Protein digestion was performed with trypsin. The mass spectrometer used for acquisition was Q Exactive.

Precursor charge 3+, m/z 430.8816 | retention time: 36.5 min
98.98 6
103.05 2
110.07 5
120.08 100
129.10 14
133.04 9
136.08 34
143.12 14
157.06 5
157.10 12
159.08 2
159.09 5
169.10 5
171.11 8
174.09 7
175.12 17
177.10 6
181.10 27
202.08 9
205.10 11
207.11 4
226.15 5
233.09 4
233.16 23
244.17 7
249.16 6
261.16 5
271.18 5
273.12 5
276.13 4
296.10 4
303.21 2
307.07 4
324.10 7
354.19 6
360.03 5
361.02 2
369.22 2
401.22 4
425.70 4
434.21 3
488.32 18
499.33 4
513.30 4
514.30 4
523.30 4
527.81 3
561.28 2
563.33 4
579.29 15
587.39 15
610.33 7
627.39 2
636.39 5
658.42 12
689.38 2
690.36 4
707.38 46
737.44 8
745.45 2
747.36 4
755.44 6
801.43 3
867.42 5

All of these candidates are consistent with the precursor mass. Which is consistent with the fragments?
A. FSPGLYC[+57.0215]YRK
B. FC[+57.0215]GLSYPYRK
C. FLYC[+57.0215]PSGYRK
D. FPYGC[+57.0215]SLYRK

FLYC[+57.0215]PSGYRK, listed as C.

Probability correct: 0.99
What each peak is: y2 +RK 303.21 | y4 +GY 523.30 | y5 +S 610.33 | y6 +P 707.38 | y6^2+ 354.19 | y7 +C[+57.0215] 867.42 | y7^2+ 434.21 | b2 +FL 261.16 | y1-H2O 129.10 | y6-H2O 689.38 | y6-NH3 690.36 | y7-NH3^2+ 425.70 | a2 233.16 | int. YC[+57.0215]-CO 296.10 | int. YC[+57.0215] 324.10 | int. PSGYR 561.28 | imm(F) 120.08 | imm(C(cam)) 133.04 | imm(Y) 136.08
Probably mixed in: NSAVSIIR (2+, m/z 430.26): y1 175.12 | b2 202.08 | b3 273.12 | y4 488.32 | y5 587.39 | y6 658.42 | y7 745.45